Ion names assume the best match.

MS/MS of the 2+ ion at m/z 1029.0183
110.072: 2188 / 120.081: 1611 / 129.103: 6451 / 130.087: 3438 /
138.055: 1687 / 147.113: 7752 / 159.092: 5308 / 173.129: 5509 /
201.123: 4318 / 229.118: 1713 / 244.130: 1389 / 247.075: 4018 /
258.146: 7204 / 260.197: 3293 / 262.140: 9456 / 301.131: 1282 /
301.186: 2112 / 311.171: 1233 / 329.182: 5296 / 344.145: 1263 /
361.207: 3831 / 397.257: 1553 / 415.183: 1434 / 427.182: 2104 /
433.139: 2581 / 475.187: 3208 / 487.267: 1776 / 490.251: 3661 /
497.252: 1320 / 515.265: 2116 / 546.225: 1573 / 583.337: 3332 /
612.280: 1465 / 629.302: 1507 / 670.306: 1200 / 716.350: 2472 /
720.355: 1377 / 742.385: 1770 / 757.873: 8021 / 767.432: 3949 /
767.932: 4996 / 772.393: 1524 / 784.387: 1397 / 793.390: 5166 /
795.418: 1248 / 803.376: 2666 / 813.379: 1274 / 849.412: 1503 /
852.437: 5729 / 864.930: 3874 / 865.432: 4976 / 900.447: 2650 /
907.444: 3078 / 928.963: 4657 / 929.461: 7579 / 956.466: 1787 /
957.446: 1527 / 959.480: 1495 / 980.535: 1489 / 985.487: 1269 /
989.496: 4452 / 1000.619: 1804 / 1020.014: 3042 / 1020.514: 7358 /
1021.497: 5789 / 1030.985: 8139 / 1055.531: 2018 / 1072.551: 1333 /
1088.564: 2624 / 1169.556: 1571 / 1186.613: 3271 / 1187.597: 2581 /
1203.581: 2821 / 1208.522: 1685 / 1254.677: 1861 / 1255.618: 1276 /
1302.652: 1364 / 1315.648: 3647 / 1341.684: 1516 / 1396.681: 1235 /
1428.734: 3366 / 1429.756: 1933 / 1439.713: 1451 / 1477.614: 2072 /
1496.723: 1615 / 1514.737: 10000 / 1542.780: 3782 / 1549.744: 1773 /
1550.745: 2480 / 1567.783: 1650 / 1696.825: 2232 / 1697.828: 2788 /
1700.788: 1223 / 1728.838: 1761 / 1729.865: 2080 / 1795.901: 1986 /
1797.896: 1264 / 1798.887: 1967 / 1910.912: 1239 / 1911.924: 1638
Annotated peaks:
  147.113 y1 +K
  262.140 y2 +D
  361.207 y3 +V
  490.251 y4 +E
  716.350 y6 +PE
  803.376 y7 +S
  959.480 y8 +R
  1072.551 y9 +L
  1186.613 y10 +N
  1315.648 y11 +E
  1428.734 y12 +L
  1542.780 y13 +N
  1728.838 y14 +W
  864.930 y14^2+
  900.447 y15^2+ +A
  928.963 y16^2+ +G
  201.123 b2 +SL
  258.146 b3 +G
  329.182 b4 +A
  515.265 b5 +W
  629.302 b6 +N
  742.385 b7 +L
  985.487 b9 +EN
  1254.677 b11 +LR
  1341.684 b12 +S
  1567.783 b14 +PE
  784.387 b14^2+
  1696.825 b15 +E
  1795.901 b16 +V
  1910.912 b17 +D
  129.103 y1-H2O
  130.087 y1-NH3
  244.130 y2-H2O
  1055.531 y9-NH3
  311.171 b4-H2O
  497.252 b5-H2O
  612.280 b6-NH3
  1550.745 b14-NH3
  173.129 a2
  301.186 a4
  487.267 a5
  1020.014 precursor-H2O^2+
  1020.514 precursor-NH3^2+
  229.118 internal-EV
  301.131 internal-WN
  344.145 internal-EVD
  159.092 Imm-W
  865.432 y14^2+ isotope
  929.461 y16^2+ isotope
  1697.828 b15 isotope
  1911.924 b17 isotope
Peptide candidates:
1. SLGAWNLENLRSPEEVDK - confident, 99%
Modifications: none
Molecular formula: C89H141N25O31
Monoisotopic mass: 2056.0225 Da
Mass error: -0.2 ppm
Intensity explained: 55%
Species: Homo sapiens
Measured neutral mass: 2056.022 Da

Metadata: The sample analysed here came from Homo sapiens. Fragmentation: HCD.